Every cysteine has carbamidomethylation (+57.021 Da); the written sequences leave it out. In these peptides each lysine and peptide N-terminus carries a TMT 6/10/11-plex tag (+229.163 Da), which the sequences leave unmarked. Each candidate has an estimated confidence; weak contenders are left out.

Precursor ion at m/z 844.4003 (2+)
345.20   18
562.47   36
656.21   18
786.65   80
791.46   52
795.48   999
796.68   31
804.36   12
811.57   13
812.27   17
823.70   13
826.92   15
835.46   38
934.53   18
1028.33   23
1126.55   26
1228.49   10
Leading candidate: DQGGS(+79.97)QEDVSK
Match probability: 0.90
Chemical formula: C60[13C]8H113N16[15N]2O29P | Precursor mass error: -0.4 ppm | Explained intensity: 80% | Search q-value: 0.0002 | Protein: Erythrocyte membrane protein band 4.1 like 1 (Epb41l1, E9PV14) | Organism: Mus musculus | Measured neutral mass: 1686.786 Da
Peak annotations:
  562.47 y(3)
  345.20 b(1)
  1126.55 b(8)
  1028.33 b(8)-H3PO4
  795.48 parent-H3PO4++
  835.46 parent-H2O++

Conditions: Sample source (organism): Mus musculus. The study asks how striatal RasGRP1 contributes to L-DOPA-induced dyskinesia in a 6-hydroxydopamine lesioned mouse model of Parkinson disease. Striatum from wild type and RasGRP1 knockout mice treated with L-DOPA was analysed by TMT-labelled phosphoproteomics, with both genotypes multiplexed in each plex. Experimental condition: material: striatum; treatment: L-DOPA; extract: phosphopeptide enrichment (Fe-NTA). Enzyme used for proteolysis: trypsin. MS instrument: Orbitrap Fusion | fragmentation: CID. Fragment tolerance: 0.5 m/z.